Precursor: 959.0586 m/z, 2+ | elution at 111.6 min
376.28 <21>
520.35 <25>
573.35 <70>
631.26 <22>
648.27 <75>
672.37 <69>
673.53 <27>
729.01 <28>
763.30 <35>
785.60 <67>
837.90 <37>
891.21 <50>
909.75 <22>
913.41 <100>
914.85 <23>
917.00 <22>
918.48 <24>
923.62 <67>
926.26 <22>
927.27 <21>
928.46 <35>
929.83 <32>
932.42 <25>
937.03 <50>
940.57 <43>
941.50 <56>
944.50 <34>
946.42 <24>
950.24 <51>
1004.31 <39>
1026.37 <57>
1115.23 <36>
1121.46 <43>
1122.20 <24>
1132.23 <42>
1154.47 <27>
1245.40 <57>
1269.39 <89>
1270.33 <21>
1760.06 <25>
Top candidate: [TMT6plex]-TIEVLQLQDQGSK[TMT6plex]
Probability: 99%
Mods: a TMT 6/10/11-plex tag on the N-terminus and a TMT 6/10/11-plex tag on K13 | Theoretical neutral mass: 1916.0984 Da | From protein: Large ribosomal subunit protein mL48 (MRPL48, Q96GC5) | Location: 131-143 | Species: Homo sapiens
Annotation:
376.28: y(1)
520.35: y(3)
648.27: y(4)
763.30: y(5)
891.21: y(6)
1004.31: y(7)
1132.23: y(8)
1245.40: y(9)
573.35: b(3)
672.37: b(4)
913.41: b(6)
1026.37: b(7)
1154.47: b(8)
1269.39: b(9)
631.26: y(4)-NH3
950.24: parent-H2O(2+)
673.53: b(4) M+1
1270.33: b(9) M+1

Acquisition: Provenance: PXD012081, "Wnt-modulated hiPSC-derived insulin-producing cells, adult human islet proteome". In terms of species, the sample is from Homo sapiens. Recorded for this sample: run type: fraction series; material: hiPSC-derived pancreatic endocrine cells and adult pancreatic islets (mixed in TMT pool); extract: basic pH reversed-phase peptide fraction. Digestion was done with trypsin. The measurements used Orbitrap Fusion as the mass spectrometer and CID for fragmentation. Fragment masses are of low resolution, good to about 0.5 m/z.